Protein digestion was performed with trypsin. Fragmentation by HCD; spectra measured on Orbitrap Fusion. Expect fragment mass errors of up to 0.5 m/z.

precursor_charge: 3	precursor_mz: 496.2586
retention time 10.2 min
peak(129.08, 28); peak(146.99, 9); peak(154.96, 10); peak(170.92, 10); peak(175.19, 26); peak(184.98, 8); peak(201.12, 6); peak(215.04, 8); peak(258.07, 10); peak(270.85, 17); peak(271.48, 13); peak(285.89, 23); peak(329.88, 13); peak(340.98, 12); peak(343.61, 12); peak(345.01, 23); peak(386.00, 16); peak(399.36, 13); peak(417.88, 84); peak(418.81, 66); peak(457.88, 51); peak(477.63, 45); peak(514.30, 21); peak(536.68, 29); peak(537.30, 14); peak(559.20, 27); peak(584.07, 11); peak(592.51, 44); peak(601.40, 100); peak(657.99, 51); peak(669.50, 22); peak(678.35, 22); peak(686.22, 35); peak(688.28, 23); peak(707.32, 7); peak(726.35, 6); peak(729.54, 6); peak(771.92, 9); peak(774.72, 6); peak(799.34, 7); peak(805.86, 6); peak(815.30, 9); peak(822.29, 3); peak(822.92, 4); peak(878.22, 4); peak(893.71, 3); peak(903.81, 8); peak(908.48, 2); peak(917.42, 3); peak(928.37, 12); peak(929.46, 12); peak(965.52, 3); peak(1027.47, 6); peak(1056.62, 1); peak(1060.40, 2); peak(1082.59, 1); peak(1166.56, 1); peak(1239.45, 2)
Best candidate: DGIERDLEQQKR, confident
PTMs: none | Molecular formula: C60H103N21O23 | Monoisotopic mass: 1485.7536 Da | Bonds covered: 9 of 11 | Measured neutral mass: 1485.754 Da | Residues whose order the peaks leave open: R5-D6, Q10-K11
Assigned peaks:
y1+: 175.19
y4+: 559.20
y5+: 688.28
y8++: 536.68
y9++: 601.40
y10++: 657.99
y11+++: 457.88
b6++: 343.61
b7+: 799.34
b8+: 928.37
b9+: 1056.62
b2-H2O+: 154.96
b10-H2O+: 1166.56
a3+: 258.07
b3+ or b5++: 285.89
b10++ or y9-H2O++: 592.51
b6+ or y11++: 686.22